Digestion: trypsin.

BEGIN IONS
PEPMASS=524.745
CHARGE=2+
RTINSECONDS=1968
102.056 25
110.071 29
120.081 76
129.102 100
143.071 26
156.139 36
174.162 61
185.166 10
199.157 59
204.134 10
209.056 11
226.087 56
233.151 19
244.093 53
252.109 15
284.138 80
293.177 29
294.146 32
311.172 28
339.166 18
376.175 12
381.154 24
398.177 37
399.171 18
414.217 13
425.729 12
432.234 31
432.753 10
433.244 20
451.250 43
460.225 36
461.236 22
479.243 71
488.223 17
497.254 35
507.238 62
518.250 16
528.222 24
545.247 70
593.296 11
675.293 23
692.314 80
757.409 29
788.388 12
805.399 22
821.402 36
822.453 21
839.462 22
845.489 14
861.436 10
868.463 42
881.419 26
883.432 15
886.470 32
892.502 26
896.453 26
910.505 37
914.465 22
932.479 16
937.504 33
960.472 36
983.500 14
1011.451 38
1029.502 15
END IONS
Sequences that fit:
* ENLFFNHQ: very high
Modifications: none
Calculated monoisotopic mass: 1047.4774 Da
Share of listed intensity explained: 30%
Residues the ladder does not order: H7-Q8
Peak identities: 284.138 [y2] | 398.177 [y3] | 545.247 [y4] | 692.314 [y5] | 805.399 [y6] | 460.225 [y7^2] | 244.093 [b2] | 381.154 [y3-NH3] | 528.222 [y4-NH3] | 675.293 [y5-NH3] | 339.166 [b3-H2O] | 102.056 [a1] | 110.071 [Imm-H] | 120.081 [Imm-F]